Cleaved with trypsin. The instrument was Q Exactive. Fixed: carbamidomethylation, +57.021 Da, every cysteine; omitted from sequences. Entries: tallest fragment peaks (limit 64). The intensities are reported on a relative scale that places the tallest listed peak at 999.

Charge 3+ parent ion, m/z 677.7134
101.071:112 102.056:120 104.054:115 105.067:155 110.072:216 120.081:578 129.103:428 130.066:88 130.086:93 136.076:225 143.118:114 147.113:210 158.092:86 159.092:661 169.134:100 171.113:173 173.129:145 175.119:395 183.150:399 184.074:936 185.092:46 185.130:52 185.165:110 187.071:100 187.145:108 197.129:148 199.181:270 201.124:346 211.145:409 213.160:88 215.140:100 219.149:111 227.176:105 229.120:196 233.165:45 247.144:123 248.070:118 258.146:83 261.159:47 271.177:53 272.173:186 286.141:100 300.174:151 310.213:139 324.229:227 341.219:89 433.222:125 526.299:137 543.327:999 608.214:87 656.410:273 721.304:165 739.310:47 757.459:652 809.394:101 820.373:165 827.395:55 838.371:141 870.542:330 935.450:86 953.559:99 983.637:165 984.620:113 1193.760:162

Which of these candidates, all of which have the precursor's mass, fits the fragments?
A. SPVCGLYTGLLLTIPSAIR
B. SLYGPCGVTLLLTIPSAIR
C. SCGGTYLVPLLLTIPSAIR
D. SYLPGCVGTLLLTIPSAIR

Chosen: C (SCGGTYLVPLLLTIPSAIR). In terms of matched b and y ions, the counts are 7 for A, 7 for B, 9 for C and 6 for D.

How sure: very strong
Interpreted peaks: y_5 at 543.327, y_7 at 757.459, y_1 at 175.119, y_8 at 870.542, y_6 at 656.410, int. PLL at 324.229, Y immonium at 136.076, b_8-H2O at 820.373, b_7-H2O at 721.304, y_11 at 1193.760, b_8 at 838.371, int. LVP at 310.213, y_5-NH3 at 526.299, b_2 at 248.070, b_6-H2O at 608.214, y_1-NH3 at 158.092, y_2-NH3 at 271.177, b_7 at 739.310